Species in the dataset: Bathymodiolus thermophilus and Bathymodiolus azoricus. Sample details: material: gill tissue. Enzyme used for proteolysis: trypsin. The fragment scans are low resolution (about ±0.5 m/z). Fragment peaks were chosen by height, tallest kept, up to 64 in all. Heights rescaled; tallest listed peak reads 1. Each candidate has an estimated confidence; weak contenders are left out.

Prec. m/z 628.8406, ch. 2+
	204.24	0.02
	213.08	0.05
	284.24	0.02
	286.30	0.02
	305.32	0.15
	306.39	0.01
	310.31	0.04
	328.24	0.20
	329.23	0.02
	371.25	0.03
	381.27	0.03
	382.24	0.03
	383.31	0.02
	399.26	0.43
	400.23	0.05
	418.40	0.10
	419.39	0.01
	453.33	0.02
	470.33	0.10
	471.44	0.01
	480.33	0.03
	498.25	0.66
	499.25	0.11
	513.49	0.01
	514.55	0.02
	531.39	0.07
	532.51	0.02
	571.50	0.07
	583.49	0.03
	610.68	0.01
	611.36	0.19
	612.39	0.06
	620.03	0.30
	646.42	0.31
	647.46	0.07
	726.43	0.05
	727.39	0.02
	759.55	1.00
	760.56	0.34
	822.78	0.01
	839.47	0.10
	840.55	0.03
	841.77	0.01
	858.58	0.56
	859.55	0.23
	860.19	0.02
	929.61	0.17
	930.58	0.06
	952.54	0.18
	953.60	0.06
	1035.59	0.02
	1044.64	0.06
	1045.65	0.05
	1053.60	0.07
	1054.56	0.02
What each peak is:
y2 204.24
b2 213.08
y3 305.32
b3-H2O 310.31
b3 328.24
a4 371.25
b4-H2O 381.27
b4 399.26
y4 418.40
y4 M+1 419.39
a5 470.33
b5-H2O 480.33
b5 498.25
b5 M+1 499.25
y5 531.39
y5 M+1 532.51
y11²⁺ 571.50
b6 611.36
b6 M+1 612.39
precursor-H2O²⁺ 620.03
y6 646.42
y6 M+1 647.46
b7 726.43
b7 M+1 727.39
y7 759.55
y7 M+1 760.56
b8 839.47
y8 858.58
y8 M+1 859.55
y9 929.61
y9 M+1 930.58
b9 952.54
b9 M+1 953.60
b10-H2O 1035.59
y10 1044.64
y10 M+1 1045.65
b10 1053.60
b10 M+1 1054.56
Best candidate: DPDAVIDILTGK
Confidence: 99%
Calculated monoisotopic mass: 1255.6660 Da | Matched intensity: 94% | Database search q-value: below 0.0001 | Order not fixed by the main ion series: G11-K12